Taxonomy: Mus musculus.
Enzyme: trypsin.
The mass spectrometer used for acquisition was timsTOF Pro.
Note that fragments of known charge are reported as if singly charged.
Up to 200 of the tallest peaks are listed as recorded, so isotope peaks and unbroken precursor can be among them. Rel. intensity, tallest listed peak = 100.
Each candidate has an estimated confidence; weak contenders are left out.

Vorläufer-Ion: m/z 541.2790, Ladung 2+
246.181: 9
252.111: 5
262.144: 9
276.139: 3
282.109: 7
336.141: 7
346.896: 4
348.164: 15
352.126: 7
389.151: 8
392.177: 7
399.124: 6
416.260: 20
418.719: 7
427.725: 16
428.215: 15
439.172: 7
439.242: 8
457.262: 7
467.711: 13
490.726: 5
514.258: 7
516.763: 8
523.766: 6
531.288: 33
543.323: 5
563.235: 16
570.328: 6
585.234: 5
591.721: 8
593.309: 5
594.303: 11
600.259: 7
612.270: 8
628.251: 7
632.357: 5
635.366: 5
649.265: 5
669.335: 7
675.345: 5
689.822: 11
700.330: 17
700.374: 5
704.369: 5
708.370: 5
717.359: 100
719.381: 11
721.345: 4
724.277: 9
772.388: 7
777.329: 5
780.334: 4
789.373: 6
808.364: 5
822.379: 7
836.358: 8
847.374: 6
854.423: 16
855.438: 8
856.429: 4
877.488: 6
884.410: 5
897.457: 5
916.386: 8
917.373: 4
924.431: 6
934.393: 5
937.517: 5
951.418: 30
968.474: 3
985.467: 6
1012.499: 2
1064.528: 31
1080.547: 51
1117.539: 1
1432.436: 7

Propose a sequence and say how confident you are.
INHWDGAIR, probability 99%

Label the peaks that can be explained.
416.260: y4
531.288: y5
717.359: y6
854.423: y7
427.725: y7^2
968.474: y8
276.139: b4^2
514.258: y5-NH3
700.330: y6-NH3
418.719: y7-H2O^2
348.164: b3-NH3
649.265: b5-NH3
777.329: b7-NH3
439.172: HWD internal